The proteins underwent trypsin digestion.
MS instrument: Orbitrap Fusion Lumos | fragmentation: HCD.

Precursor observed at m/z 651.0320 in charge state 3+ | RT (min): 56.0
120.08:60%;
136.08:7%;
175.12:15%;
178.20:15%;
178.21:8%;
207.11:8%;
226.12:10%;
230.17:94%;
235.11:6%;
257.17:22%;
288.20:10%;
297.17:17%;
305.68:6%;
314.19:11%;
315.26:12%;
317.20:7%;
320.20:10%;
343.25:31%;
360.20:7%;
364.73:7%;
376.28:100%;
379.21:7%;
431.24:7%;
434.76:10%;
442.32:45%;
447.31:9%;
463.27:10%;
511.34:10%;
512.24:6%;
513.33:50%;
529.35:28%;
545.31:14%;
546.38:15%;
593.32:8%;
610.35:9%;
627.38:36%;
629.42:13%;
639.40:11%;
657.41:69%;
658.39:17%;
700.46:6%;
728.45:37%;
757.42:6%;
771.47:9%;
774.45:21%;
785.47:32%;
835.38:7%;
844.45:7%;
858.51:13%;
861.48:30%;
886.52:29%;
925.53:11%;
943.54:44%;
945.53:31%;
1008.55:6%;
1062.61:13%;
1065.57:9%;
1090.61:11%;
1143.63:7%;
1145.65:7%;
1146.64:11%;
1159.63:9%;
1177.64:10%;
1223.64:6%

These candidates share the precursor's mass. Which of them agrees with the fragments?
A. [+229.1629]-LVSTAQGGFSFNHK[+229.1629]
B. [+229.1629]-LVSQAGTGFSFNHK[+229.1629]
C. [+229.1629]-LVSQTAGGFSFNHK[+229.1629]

B.

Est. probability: 99%
Peak assignments: 120.08 immonium F; 207.11 internal FS-CO; 230.17 whole tag; 235.11 internal FS; 257.17 y2^2; 305.68 y3-NH3^2; 314.19 y3^2; 315.26 a1; 343.25 b1; 376.28 y1; 379.21 y4-NH3^2; 431.24 y5^2; 442.32 b2; 511.34 b3-H2O; 513.33 y2; 529.35 b3; 610.35 y3-NH3; 627.38 y3; 629.42 a4; 639.40 b4-H2O; 657.41 b4; 700.46 a5; 728.45 b5; 757.42 y4-NH3; 774.45 y4; 785.47 b6; 844.45 y5-NH3; 861.48 y5; 886.52 b7; 925.53 b8-H2O; 943.54 b8; 1008.55 y6; 1062.61 a9; 1065.57 y7; 1090.61 b9; 1159.63 b10-H2O; 1177.64 b10; 1223.64 y9